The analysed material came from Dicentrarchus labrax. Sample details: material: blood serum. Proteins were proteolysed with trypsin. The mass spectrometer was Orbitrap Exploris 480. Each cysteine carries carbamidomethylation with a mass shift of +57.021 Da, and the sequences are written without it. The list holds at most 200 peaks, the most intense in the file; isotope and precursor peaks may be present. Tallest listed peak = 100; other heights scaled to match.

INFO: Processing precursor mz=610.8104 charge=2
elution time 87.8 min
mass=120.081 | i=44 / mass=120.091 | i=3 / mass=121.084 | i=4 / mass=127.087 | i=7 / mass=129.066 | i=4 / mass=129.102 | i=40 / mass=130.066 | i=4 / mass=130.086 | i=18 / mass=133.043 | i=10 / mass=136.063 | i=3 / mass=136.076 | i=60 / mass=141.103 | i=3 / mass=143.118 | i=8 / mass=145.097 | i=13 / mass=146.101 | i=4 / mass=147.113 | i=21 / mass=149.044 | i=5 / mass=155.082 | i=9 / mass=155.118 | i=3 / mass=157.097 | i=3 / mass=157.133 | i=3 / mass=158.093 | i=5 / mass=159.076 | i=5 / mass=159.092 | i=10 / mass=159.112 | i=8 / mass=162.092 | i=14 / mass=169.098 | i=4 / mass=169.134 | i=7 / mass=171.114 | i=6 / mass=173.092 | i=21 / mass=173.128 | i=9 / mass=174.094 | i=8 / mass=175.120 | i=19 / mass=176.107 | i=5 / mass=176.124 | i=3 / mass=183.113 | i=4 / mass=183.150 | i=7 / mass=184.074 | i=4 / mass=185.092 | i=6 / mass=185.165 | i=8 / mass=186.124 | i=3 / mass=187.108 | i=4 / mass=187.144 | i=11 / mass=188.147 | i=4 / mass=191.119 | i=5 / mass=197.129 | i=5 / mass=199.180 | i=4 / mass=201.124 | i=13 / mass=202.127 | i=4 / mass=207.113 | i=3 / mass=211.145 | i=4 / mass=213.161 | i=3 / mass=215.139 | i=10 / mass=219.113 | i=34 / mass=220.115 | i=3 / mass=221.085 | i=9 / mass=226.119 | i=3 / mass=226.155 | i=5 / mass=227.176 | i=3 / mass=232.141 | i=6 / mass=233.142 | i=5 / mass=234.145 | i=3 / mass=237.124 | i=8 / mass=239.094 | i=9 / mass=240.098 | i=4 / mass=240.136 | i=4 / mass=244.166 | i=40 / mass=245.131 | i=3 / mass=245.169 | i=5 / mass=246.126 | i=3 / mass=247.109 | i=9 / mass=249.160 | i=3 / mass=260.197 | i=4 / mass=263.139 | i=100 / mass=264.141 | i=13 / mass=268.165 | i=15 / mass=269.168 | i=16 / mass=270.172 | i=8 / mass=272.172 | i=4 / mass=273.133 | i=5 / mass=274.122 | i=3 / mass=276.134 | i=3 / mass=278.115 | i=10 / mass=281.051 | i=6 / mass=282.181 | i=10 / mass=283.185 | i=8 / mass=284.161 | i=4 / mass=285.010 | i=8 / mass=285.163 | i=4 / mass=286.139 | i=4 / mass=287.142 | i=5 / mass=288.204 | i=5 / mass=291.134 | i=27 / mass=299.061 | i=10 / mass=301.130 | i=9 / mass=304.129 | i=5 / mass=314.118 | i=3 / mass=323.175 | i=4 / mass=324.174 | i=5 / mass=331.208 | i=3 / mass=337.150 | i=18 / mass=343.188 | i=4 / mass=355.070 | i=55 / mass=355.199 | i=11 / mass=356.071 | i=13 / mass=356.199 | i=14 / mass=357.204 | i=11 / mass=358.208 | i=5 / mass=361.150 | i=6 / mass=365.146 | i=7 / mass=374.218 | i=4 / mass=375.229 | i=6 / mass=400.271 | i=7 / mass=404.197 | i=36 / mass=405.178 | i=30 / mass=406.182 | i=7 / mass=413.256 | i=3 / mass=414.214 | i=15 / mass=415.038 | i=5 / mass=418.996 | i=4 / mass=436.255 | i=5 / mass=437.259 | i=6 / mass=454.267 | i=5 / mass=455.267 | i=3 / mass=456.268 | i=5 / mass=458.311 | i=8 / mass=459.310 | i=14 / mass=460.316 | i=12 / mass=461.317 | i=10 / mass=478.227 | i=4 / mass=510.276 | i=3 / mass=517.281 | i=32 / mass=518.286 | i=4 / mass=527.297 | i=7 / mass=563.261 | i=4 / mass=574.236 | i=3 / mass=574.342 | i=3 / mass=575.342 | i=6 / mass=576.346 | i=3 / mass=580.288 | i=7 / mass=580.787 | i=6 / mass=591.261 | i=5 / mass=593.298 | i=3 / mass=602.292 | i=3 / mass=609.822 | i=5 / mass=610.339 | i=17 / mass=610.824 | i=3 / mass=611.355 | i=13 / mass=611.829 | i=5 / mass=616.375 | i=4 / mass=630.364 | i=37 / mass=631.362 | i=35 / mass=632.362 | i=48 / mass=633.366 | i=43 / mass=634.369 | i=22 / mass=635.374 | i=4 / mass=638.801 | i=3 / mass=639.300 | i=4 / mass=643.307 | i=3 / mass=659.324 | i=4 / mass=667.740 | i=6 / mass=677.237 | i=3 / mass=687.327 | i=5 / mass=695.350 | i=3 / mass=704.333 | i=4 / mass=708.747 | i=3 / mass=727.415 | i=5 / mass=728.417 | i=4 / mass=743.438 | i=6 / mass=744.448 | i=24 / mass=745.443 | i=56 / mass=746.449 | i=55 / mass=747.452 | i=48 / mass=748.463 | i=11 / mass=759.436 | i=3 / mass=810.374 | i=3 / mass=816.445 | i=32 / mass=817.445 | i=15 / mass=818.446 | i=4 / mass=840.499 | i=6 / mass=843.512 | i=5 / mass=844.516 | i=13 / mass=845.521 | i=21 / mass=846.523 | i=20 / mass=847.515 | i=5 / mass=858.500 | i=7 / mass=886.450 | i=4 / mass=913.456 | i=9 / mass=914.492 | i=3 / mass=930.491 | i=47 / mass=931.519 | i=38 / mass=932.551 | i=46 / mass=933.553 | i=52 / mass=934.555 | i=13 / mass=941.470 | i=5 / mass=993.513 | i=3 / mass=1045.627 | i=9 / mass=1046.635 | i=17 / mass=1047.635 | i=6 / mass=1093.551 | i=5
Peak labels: 263.139 a2 | 136.076 imm(Y) | 930.491 y7 | 129.102 y1-H2O | 244.166 y2 | 630.364 y5 | 404.197 y3 | 517.281 y4 | 816.445 y6 | 405.178 b3 | 291.134 b2 | 147.113 y1 | 130.086 y1-NH3 | 817.445 y6 13C | 414.214 int. NWL | 264.141 a2 13C | 159.092 imm(W) | 133.043 imm(C(cam)) | 913.456 y7-NH3 | 527.297 int. NWLL | 406.182 b3 13C | 591.261 b4 | 245.169 y2 13C | 226.155 y2-H2O | 1093.551 y8 | 518.286 y4 13C | 818.446 y6 13C2 | 563.261 a4 | 574.236 b4-NH3 | 602.292 prec-NH3 2+ | 413.256 int. WLL
Suggested sequence: (+26.02)-TYNWLLCPK (80%) / something else (20%)